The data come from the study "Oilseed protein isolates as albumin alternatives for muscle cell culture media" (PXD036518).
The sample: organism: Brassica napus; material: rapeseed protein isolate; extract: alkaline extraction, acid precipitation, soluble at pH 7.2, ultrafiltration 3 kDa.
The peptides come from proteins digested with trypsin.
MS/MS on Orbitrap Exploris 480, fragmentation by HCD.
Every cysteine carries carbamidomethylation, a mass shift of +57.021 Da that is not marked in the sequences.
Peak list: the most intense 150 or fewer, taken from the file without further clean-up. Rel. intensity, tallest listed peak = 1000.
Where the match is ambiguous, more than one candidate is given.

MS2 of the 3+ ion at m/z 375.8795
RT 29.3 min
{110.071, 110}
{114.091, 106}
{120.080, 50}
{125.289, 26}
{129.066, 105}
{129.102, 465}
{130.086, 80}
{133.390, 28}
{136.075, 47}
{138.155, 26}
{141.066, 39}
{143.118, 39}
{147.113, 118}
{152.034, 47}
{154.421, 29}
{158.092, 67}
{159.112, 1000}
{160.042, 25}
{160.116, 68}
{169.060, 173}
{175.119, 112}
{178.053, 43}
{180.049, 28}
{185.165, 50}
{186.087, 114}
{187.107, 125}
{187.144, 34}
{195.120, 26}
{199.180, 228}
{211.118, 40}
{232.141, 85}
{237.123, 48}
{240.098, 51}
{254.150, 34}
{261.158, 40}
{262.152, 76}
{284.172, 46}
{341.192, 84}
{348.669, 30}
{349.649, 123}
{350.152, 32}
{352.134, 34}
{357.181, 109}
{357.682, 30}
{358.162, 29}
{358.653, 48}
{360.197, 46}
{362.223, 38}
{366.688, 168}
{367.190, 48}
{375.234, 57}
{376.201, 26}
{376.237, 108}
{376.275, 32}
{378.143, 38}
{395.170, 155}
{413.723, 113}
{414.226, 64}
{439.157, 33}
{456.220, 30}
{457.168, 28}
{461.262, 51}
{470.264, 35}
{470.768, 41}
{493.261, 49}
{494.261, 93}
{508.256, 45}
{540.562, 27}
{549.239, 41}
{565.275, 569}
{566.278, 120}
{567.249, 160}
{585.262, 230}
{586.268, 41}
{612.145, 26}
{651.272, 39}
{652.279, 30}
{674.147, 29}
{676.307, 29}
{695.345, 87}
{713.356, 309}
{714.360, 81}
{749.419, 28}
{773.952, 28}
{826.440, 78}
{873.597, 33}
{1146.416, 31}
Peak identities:
147.113 y1 +K
284.172 y2 +H
341.192 y3 +G
456.220 y4 +D
585.262 y5 +E
713.356 y6 +K
357.181 y6(2+)
826.440 y7 +L
413.723 y7(2+)
470.264 y8(2+) +L
187.107 b2 +SV
129.102 y1-H2O
130.086 y1-NH3
567.249 y5-H2O
695.345 y6-H2O
348.669 y6-NH3(2+)
461.262 y8-H2O(2+)
159.112 a2
439.157 internal-EDGH
110.071 imm H
160.116 a2 iso1
357.682 y6(2+) iso1
414.226 y7(2+) iso1
470.768 y8(2+) iso1
586.268 y5 iso1
714.360 y6 iso1
Hits:
- SVLLKEDGHK (prob. 99%)
Modifications: none | Matched intensity: 47% | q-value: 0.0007 | Residues whose order the peaks leave open: S1-V2